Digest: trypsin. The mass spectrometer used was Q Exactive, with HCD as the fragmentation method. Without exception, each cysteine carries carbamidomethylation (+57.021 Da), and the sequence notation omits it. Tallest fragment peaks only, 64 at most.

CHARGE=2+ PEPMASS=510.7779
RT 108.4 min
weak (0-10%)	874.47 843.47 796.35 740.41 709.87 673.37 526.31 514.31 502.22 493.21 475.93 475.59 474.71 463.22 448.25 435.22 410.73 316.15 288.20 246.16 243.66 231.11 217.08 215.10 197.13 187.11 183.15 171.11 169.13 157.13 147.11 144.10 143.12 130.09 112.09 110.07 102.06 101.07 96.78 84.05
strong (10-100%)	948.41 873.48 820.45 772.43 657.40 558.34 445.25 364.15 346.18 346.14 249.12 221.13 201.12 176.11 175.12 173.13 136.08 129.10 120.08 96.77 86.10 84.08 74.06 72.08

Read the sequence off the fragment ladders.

The neutral mass calculated from the precursor m/z 510.7779 and charge 2+ is 1019.541 Da.

Reading from the C-terminal end, the y series starts at water plus a proton (19.018):
y1 175.12: +156.10 = R
y3 346.18: +171.06 = a gap that may be G + N (this step gives no order)
y4 445.25: +99.07 = V
y5 558.34: +113.09 = L/I
y6 657.40: +99.06 = V
y7 772.43: +115.03 = D
y8 873.48: +101.05 = T
Mass difference, last y ion to MH+: 147.07 = F

From the N-terminus, the b series, with one proton (1.007) as its origin:
b2 249.12: +248.11 = a gap that may be F + T (this step gives no order)
b3 364.15: +115.03 = D
b4 463.22: +99.07 = V

What the steps support is FTDVLV[gap 171.06]R; they leave the rest open. Each L may be isoleucine.

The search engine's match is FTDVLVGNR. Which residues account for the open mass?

The gap of 171.06 is GN, calculated 171.064.
The whole peptide comes to 1019.540 Da, against 1019.541 measured.

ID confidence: secure
Marked peaks: 72.08 V immonium, 74.06 T immonium, 86.10 L/I immonium, 112.09 R-NH3 immonium, 120.08 F immonium, 175.12 y1, 187.11 internal-DV-CO, 215.10 internal-DV, 217.08 internal-TD, 221.13 a2, 231.11 b2-H2O, 249.12 b2, 316.15 internal-TDV, 346.14 b3-H2O, 346.18 y3, 364.15 b3, 435.22 a4, 445.25 y4, 463.22 b4, 558.34 y5, 657.40 y6, 772.43 y7, 873.48 y8